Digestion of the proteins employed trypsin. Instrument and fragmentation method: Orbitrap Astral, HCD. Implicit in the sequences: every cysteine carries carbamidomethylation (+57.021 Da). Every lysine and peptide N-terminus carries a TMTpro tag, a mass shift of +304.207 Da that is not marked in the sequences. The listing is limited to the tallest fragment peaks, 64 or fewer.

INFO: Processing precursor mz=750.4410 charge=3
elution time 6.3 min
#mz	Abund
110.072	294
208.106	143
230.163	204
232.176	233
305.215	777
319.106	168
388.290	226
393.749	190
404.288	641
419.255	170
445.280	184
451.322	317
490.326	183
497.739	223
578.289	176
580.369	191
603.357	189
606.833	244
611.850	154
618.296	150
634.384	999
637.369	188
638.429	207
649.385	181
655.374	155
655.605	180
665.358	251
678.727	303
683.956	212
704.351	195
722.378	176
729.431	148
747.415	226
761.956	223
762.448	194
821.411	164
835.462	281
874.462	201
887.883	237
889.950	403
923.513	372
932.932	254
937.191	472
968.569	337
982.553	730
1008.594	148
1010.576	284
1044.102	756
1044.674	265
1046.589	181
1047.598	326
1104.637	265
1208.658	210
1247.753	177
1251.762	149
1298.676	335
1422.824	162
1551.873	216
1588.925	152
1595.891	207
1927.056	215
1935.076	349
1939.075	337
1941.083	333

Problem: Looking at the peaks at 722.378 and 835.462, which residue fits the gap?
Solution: Gap 113.084: leucine or isoleucine (L/I), residue mass 113.084.

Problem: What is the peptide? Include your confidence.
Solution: VTCGIKPASFEK
Reliability: very high, 99%

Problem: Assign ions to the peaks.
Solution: y1 451.322, y2 580.369, y6 982.553, y11^2 923.513, b1 404.288, b3 665.358, b4 722.378, b5 835.462, b6^2 634.384, b9^2 761.956, a3 637.369, int. TCG 319.106, whole tag 305.215

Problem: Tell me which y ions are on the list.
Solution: y1, y2, y6 and y11.

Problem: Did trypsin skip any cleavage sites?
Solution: None were missed.

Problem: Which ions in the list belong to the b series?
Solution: b1, b3, b4, b5, b6 and b9.